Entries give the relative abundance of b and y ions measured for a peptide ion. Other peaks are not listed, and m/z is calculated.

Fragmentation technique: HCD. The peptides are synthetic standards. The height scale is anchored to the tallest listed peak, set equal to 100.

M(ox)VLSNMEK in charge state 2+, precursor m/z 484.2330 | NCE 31
721.355|100.0 [y6] 608.271|58.3 [y5] 147.113|57.8 [y1] 247.111|39.3 [b2]
276.155|17.4 [y2] 521.239|15.9 [y4] 360.195|15.1 [b3] 407.196|13.2 [y3]
820.423|12.1 [y7] 692.311|4.3 [b6] 561.270|2.2 [b5] 447.227|0.4 [b4]

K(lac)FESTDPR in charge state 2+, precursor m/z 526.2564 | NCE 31
272.172|100.0 [y2] 175.119|18.5 [y1] 348.192|15.9 [b2] 704.321|11.4 [y6]
477.234|11.1 [b3] 851.389|6.7 [y7] 575.278|5.5 [y5] 780.341|2.8 [b6]
564.266|2.3 [b4] 488.246|0.9 [y4] 665.314|0.5 [b5] 387.199|0.3 [y3]
288.143|0.3 [y5++]

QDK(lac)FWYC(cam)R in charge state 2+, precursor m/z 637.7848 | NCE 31
175.119|100.0 [y1] 244.093|45.0 [b2] 444.209|42.6 [b3] 591.277|6.7 [b4]
550.729|0.8 [b7++] 1146.504|0.6 [y7] 684.292|0.6 [y4] 940.420|0.5 [b6]
498.213|0.3 [y3]

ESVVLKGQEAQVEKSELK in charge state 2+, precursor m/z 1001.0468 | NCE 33
476.271|100.0 [y4] 260.197|38.7 [y2] 147.113|25.4 [y1] 217.082|14.3 [b2]
389.239|10.0 [y3] 316.150|8.2 [b3] 713.419|4.0 [b7] 656.398|3.1 [b6]
528.303|2.7 [b5]